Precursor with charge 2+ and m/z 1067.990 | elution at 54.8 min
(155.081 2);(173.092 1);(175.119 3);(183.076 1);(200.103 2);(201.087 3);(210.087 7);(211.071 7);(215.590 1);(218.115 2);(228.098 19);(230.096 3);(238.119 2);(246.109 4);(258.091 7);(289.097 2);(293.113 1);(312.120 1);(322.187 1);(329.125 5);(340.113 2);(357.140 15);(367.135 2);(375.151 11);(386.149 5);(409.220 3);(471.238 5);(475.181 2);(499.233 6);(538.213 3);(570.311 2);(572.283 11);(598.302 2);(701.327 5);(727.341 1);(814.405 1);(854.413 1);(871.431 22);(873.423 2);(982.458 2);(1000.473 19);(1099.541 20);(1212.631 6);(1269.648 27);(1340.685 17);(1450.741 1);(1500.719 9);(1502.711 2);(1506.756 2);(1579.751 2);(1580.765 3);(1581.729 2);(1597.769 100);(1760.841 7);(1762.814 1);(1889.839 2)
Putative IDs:
- [Carbamidomethyl]-STEYPC[Carbamidomethyl]AGLVEGLEYSFR (confidence 70%)
Precursor neutral mass: 2133.965 Da
Explained peaks:
175.12: y1
218.12: a2
228.10: b2-H2O
230.10: int. PC[Carbamidomethyl]-CO
246.11: b2
258.09: int. PC[Carbamidomethyl]
289.10: int. C[Carbamidomethyl]AG
293.11: int. EY
322.19: y2
329.13: int. PC[Carbamidomethyl]A
357.14: b3-H2O
375.15: b3
386.15: int. PC[Carbamidomethyl]AG
409.22: y3
499.23: int. PC[Carbamidomethyl]AGL
538.21: b4
572.28: y4
598.30: y10-NH3++
701.33: y5
814.41: y6
871.43: y7
982.46: y8-H2O
1000.47: y8
1099.54: y9
1212.63: y10
1269.65: y11
1340.69: y12
1500.72: y13
1579.75: y14-H2O
1580.77: y14-H2O isotope
1597.77: y14
1760.84: y15

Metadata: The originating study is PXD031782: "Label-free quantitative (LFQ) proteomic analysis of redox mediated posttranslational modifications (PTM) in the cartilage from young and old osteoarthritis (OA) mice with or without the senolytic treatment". The sample analysed here came from Mus musculus. Cleaved with trypsin. Recorded on Q Exactive HF.